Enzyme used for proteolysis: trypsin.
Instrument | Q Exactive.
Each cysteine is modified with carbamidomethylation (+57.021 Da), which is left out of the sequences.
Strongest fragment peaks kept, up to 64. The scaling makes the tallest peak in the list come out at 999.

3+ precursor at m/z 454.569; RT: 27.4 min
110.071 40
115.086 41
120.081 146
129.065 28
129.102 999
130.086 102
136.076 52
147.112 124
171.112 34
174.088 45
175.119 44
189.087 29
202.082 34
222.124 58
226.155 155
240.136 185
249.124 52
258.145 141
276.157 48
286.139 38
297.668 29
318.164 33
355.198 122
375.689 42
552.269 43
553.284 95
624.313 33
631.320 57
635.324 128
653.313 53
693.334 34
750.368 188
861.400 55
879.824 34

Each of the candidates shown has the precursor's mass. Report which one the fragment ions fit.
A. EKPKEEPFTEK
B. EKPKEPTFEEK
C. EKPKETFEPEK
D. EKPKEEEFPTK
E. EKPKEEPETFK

It is B, EKPKEPTFEEK. The matched b and y ions number 6 for A, 8 for B, 6 for C, 5 for D and 5 for E.

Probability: 99%
Explained peaks: immonium F 120.081; y1-18 129.102; y1-17 130.086; y1 147.112; b2-18 240.136; b2 258.145; y2 276.157; b5-18^2 297.668; b3 355.198; y6^2 375.689; y4 552.269; y5 653.313; y6 750.368; y7-18 861.400